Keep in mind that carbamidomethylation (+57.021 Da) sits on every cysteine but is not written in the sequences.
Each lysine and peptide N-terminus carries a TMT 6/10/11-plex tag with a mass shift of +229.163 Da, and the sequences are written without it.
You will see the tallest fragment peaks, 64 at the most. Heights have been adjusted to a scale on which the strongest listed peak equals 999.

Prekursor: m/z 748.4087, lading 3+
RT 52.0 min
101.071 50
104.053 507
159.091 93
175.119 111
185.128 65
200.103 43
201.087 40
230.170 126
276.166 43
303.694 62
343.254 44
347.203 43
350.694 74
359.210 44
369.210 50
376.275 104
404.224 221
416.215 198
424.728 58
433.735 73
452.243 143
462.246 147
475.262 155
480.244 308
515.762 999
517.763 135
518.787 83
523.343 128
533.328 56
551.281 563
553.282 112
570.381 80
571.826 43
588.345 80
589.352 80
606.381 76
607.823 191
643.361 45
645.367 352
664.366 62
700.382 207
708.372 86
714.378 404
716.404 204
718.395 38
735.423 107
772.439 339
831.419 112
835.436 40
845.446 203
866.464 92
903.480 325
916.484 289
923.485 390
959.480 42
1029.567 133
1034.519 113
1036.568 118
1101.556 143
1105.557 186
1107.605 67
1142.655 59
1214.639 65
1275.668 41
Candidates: {"AVQN(+0.98)GMQAALLAEAGIAGATR": "highly likely, 95%"}
PTMs: deamidation on N4
Intensity explained: 34%
Bond coverage: 16 of 20
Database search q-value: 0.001
Protein: MmgE/PrpD family protein (DQK91_02570, A0A6P1ZNL8)
Position in protein: 211-231
Residues whose order the peaks leave open: A1-N4
Assignments:
  101.071 Q immonium
  104.053 M immonium
  175.119 y1
  200.103 internal AGA
  230.170 cleaved tag
  276.166 y2
  347.203 y3
  404.224 y4
  475.262 y5
  571.826 y12++
  588.345 y6
  643.361 b4
  645.367 y7
  700.382 b5
  716.404 y8
  831.419 b6
  845.446 y9
  916.484 y10
  959.480 b7
  1029.567 y11
  1101.556 b9
  1142.655 y12
  1214.639 b10

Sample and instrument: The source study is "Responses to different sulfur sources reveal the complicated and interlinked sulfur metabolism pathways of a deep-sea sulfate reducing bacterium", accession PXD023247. This one is from Oceanidesulfovibrio marinus. The sample: run type: fraction series; strain: CS1; material: cells. Proteolysis was carried out with trypsin. Fragment spectra were generated by HCD and measured on Q Exactive Plus.